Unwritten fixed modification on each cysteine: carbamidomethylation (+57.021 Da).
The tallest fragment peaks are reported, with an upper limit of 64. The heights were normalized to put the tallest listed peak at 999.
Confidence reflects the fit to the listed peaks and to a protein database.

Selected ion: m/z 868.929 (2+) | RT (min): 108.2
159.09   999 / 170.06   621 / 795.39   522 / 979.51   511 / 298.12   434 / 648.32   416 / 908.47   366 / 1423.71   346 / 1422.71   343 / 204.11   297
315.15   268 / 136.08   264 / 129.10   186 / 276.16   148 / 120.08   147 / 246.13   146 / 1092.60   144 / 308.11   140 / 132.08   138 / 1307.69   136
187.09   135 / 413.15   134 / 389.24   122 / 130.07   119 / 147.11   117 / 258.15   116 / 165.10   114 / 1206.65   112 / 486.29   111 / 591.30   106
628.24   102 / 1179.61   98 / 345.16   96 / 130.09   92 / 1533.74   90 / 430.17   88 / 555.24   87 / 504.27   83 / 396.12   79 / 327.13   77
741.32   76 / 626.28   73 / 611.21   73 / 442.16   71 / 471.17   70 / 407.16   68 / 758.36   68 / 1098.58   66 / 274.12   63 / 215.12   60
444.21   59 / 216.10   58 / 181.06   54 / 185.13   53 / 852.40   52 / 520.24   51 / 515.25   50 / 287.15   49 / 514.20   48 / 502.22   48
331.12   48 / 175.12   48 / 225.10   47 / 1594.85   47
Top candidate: WQDTNLALFGSDIEK - very strong
Matched intensity: 64% | Bond coverage: 12 of 14 | Protein match: Gelsolin-like domain-containing protein (NEMVEDRAFT_v1g177729, A7RGU9) | Stretches of unproven order: W1-Q2, T4-N5
Explained peaks:
mz,ion
120.08,immonium F
129.10,y1-18
130.09,y1-17
147.11,y1
159.09,immonium W
185.13,int LA
216.10,int TN
258.15,y2-18
276.16,y2
287.15,a2
298.12,b2-17
315.15,b2
331.12,int DTN
389.24,y3
407.16,int FGSD
413.15,b3-17
430.17,b3
444.21,int DTNL
504.27,y4
514.20,b4-17
591.30,y5
628.24,b5-17
648.32,y6
741.32,b6-17
795.39,y7
908.47,y8
979.51,y9
1092.60,y10
1307.69,y12
1422.71,y13
1423.71,y13 M+1
1533.74,y14-17

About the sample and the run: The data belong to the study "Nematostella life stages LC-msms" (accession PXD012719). Derived from Nematostella vectensis. The sample was digested using trypsin. The mass spectrometer used was Q Exactive, with HCD as the fragmentation method.